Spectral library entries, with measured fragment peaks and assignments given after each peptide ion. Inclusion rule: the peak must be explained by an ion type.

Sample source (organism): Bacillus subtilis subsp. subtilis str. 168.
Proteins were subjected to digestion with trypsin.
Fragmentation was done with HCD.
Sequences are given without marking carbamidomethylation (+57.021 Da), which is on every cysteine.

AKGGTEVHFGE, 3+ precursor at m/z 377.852
102.055 = 36 immonium E
110.071 = 100 immonium H
120.080 = 46 b3-18^2
130.049 = 49 y1-18
148.060 = 12 y1
183.112 = 5 b2-17
187.070 = 10 y2-18
198.087 = 6 GGT-18 internal
199.113 = 2 b5-18^2
200.138 = 11 b2
205.080 = 5 y2
216.097 = 4 GGT internal
240.133 = 3 b3-17
264.122 = 3 b6-17^2
334.139 = 5 y3-18
342.155 = 2 HFG internal
344.192 = 2 KGGT internal
348.165 = 25 EVH-18 internal
352.149 = 2 y3
354.175 = 9 y10^3
366.175 = 11 EVH internal
384.202 = 13 VHF internal
390.702 = 5 b8^2
397.218 = 8 b5-18
415.229 = 3 b5
441.223 = 3 VHFG internal
471.199 = 8 y4-18
489.206 = 9 y4
570.264 = 5 y5-18
588.276 = 6 y5
625.325 = 5 b7-18
643.338 = 9 b7
699.305 = 2 y6-18
780.400 = 3 b8
Match confidence: 98%